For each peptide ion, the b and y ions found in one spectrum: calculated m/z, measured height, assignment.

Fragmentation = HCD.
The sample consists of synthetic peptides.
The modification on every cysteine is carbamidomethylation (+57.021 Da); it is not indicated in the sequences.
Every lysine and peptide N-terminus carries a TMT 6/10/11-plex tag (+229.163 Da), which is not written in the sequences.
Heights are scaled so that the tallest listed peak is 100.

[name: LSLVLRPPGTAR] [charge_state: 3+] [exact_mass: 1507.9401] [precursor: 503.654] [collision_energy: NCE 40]
(175.119,53%) [y1]
(246.156,5%) [y2]
(251.143,8%) [y5^2]
(299.669,17%) [y6^2]
(343.254,15%) [b1]
(347.204,2%) [y3]
(377.720,3%) [y7^2]
(404.225,9%) [y4]
(430.286,35%) [b2]
(434.262,3%) [y8^2]
(456.316,23%) [b6^2]
(483.796,3%) [y9^2]
(501.278,38%) [y5]
(504.842,1%) [b7^2]
(540.338,3%) [y10^2]
(543.370,70%) [b3]
(581.879,10%) [b9^2]
(583.854,16%) [y11^2]
(598.331,100%) [y6]
(632.403,13%) [b10^2]
(642.439,60%) [b4]
(667.922,10%) [b11^2]
(755.523,17%) [b5]
(911.624,2%) [b6]
(966.584,1%) [y9]
(1079.668,1%) [y10]
$$$$

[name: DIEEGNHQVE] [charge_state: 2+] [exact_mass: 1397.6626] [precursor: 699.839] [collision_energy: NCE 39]
(148.060,12%) [y1]
(247.129,2%) [y2]
(345.197,35%) [b1]
(458.281,19%) [b2]
(512.246,11%) [y4]
(512.748,53%) [b7^2]
(576.778,27%) [b8^2]
(587.324,32%) [b3]
(626.312,3%) [b9^2]
(716.366,25%) [b4]
(773.388,32%) [b5]
(887.431,100%) [b6]
(1024.490,6%) [b7]
$$$$

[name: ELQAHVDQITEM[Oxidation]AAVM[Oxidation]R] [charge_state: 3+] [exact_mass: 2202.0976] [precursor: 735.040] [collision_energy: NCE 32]
(175.119,9%) [y1]
(322.154,3%) [y2]
(359.213,4%) [b1]
(404.729,100%) [b5^2]
(421.223,3%) [y3]
(454.264,28%) [b6^2]
(472.297,6%) [b2]
(492.260,5%) [y4]
(511.777,100%) [b7^2]
(563.297,7%) [y5]
(575.806,97%) [b8^2]
(600.355,29%) [b3]
(632.348,28%) [b9^2]
(671.393,79%) [b4]
(682.872,6%) [b10^2]
(710.332,6%) [y6]
(747.393,11%) [b11^2]
(766.863,1%) [y13^2]
(808.451,19%) [b5]
(820.911,8%) [b12^2]
(839.375,6%) [y7]
(856.430,5%) [b13^2]
(891.948,4%) [b14^2]
(907.520,6%) [b6]
(940.423,19%) [y8]
(1022.547,10%) [b7]
(1150.605,4%) [b8]
(1181.565,4%) [y10]
(1263.689,2%) [b9]
(1296.592,8%) [y11]
(1395.661,2%) [y12]
$$$$

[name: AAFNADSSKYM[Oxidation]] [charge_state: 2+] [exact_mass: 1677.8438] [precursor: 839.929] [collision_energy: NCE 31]
(166.053,7%) [y1]
(301.207,59%) [b1]
(372.244,57%) [b2]
(519.313,40%) [b3]
(633.356,30%) [b4]
(675.875,85%) [b9^2]
(686.374,5%) [y3]
(704.393,21%) [b5]
(757.406,100%) [b10^2]
(773.406,5%) [y4]
(819.420,92%) [b6]
(860.439,35%) [y5]
(906.452,12%) [b7]
(975.465,8%) [y6]
(993.484,6%) [b8]
(1046.503,6%) [y7]
(1160.546,9%) [y8]
(1307.614,3%) [y9]
(1378.651,5%) [y10]
$$$$

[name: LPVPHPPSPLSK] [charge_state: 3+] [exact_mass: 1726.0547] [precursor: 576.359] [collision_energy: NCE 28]
(337.226,2%) [y4^2]
(343.254,6%) [b1]
(376.276,7%) [y1]
(380.742,1%) [y5^2]
(387.247,13%) [b5^2]
(429.268,3%) [y6^2]
(435.774,3%) [b6^2]
(463.308,2%) [y2]
(477.795,100%) [y7^2]
(527.816,4%) [b8^2]
(539.375,12%) [b3]
(594.851,2%) [y9^2]
(673.445,6%) [y4]
(692.911,4%) [y11^2]
(760.477,2%) [y5]
(773.487,28%) [b5]
(857.529,8%) [y6]
(954.582,4%) [y7]
$$$$

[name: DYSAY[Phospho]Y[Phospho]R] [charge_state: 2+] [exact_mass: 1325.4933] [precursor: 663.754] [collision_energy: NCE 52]
(175.119,81%) [y1]
(345.197,100%) [b1]
(418.149,14%) [y2]
(508.260,36%) [b2]
(595.292,67%) [b3]
(661.178,3%) [y3]
(666.330,25%) [b4]
(732.215,2%) [y4]
(819.247,2%) [y5]
(909.359,2%) [b5]
(982.311,4%) [y6]
$$$$